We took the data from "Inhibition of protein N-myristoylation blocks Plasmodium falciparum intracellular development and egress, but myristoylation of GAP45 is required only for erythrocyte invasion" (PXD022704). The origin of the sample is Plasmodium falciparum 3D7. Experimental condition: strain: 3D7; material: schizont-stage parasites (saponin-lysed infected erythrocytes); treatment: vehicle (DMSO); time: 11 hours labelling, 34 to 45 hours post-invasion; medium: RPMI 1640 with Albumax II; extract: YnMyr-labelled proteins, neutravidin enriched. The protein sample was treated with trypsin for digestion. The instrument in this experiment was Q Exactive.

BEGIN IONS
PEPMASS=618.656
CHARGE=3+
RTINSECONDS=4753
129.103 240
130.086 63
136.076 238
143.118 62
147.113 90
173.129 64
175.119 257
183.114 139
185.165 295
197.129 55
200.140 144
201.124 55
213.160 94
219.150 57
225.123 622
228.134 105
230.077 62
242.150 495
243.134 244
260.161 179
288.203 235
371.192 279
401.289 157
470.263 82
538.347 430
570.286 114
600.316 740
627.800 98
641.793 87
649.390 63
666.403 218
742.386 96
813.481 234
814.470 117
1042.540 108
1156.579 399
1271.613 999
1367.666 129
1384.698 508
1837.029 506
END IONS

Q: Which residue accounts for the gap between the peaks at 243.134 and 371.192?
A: gap=128.058; residue=glutamine (Q); residue mass=128.059

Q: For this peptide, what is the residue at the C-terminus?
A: Residue: arginine (R).

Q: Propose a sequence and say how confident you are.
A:
* [Acetyl]-SLQVIDNNDFQHILR - very strong, 99%

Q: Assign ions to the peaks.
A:
175.119  y1
288.203  y2
401.289  y3
538.347  y4
666.403  y5
813.481  y6
1042.540  y8
1156.579  y9
1271.613  y10
1384.698  y11
742.386  y12^2
243.134  b2
371.192  b3
470.263  b4
570.286  y9-NH3^2
627.800  y10-NH3^2
1367.666  y11-NH3
225.123  b2-H2O
185.165  int. VI-CO
200.140  int. QV-CO
213.160  int. VI
228.134  int. QV
230.077  int. DN
242.150  int. LQ

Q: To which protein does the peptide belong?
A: 40S ribosomal protein S18, putative (PF3D7_1126200, Q8IIA2), residues 2 to 16.